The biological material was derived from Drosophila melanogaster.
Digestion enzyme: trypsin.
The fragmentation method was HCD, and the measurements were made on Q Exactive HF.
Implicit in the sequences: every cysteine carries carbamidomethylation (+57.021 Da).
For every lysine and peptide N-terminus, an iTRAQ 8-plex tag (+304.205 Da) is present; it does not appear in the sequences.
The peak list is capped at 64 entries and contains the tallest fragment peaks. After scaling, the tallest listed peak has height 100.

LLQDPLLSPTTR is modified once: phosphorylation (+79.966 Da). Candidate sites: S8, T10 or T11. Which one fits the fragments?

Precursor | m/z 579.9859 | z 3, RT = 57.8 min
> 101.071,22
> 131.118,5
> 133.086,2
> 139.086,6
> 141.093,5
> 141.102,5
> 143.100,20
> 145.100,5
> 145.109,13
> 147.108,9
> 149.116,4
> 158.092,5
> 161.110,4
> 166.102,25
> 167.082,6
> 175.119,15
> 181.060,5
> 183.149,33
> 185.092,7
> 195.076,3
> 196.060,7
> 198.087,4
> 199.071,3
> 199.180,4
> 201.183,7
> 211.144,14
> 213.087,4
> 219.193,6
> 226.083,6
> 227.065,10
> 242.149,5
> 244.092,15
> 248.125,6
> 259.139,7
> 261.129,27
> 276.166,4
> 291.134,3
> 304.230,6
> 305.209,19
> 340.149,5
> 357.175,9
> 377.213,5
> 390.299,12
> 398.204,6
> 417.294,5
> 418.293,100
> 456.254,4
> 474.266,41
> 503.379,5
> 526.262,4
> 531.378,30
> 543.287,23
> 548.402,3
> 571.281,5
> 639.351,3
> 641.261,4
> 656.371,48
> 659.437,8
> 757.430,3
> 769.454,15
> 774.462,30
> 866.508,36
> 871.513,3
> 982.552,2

The modified residue is S8: LLQDPLLS(+79.97)PTTR. Looking at y3 at 377.213 and y4 at 474.266, the match is with S8, not with T10. Localization to S8 is in line with y2 at 276.166, y3 at 377.213 and y4 at 474.266; localization to T11 is not.

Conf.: almost certain
Assigned peaks: 175.12 = y1, 276.17 = y2, 377.21 = y3, 474.27 = y4, 641.26 = y5, 418.29 = b1, 531.38 = b2, 659.44 = b3, 774.46 = b4, 871.51 = b5, 158.09 = y1-17, 259.14 = y2-17, 456.25 = y4-18, 543.29 = y5-98, 656.37 = y6-98, 769.45 = y7-98, 866.51 = y8-98, 757.43 = b4-17, 390.30 = a1, 503.38 = a2, 183.15 = int(PL-28), 185.09 = int(DP-28), 211.14 = int(PL), 213.09 = int(DP), 242.15 = int(LQ), 244.09 = int(QD), 357.18 = int(LQD), 101.07 = imm. Q, 305.21 = tag ion